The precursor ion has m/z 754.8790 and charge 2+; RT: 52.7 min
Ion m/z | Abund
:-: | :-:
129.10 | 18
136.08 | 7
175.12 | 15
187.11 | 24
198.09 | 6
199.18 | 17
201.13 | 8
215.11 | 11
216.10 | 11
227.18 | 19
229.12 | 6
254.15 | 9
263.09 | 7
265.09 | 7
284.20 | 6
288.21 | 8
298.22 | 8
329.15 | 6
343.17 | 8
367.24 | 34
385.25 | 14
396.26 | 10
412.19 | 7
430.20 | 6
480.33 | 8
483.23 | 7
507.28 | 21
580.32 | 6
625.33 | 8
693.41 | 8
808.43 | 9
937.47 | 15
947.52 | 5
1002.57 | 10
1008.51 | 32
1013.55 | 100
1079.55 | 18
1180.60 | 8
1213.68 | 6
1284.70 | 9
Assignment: DVNTAAEDLYELR (confident)
Modified residues: none
Molecular formula: C64H101N17O25
Calculated monoisotopic mass: 1507.7155 Da
Mass error: +18.5 ppm
Cleavages seen: 10 of 12
Protein: Phosphate ABC transporter (ATP-binding protein) (pstB, A0A1D2KWM7)
Residues: 73-85
Protein's organism: Brochothrix thermosphacta
Observed mass: 1507.743 Da
What each peak is: 136.08: imm. Y | 175.12: y1 | 187.11: a2 | 215.11: b2 | 288.21: y2 | 329.15: b3 | 412.19: b4-H2O | 430.20: b4 | 483.23: b5-H2O | 580.32: y4 | 693.41: y5 | 808.43: y6 | 937.47: y7 | 1008.51: y8 | 1079.55: y9 | 1180.60: y10

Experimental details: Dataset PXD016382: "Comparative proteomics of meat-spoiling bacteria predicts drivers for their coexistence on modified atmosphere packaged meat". Recorded for this sample: material: bacterial cells; medium: meat simulation medium; time: exponential growth phase. The digestion used trypsin. The fragmentation method was HCD, and the measurements were made on Q Exactive HF-X.